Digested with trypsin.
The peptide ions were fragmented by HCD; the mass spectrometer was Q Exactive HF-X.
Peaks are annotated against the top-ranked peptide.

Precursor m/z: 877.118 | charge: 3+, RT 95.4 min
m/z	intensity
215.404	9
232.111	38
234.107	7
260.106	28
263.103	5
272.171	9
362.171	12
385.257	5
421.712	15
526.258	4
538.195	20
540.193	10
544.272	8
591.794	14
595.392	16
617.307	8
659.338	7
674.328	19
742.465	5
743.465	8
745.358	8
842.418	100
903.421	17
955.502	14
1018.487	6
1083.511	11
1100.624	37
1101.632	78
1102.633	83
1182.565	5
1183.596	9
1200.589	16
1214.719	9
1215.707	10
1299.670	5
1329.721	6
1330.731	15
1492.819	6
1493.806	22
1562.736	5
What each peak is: internal VFD 362.171, y8++ 421.712, b6-H2O 526.258, b6 544.272, y5 617.307, internal PTVVFD 659.338, y6 674.328, y7 745.358, y8 842.418, b9 903.421, y9 955.502, b11-H2O 1083.511, b12 1200.589
Peptide: VAGTTNPFDPTVVFDIIPAGPNC[Carbamidomethyl]VK (prob. 90%)
Modifications: carbamidomethylation on C23 | Matched intensity: 34% | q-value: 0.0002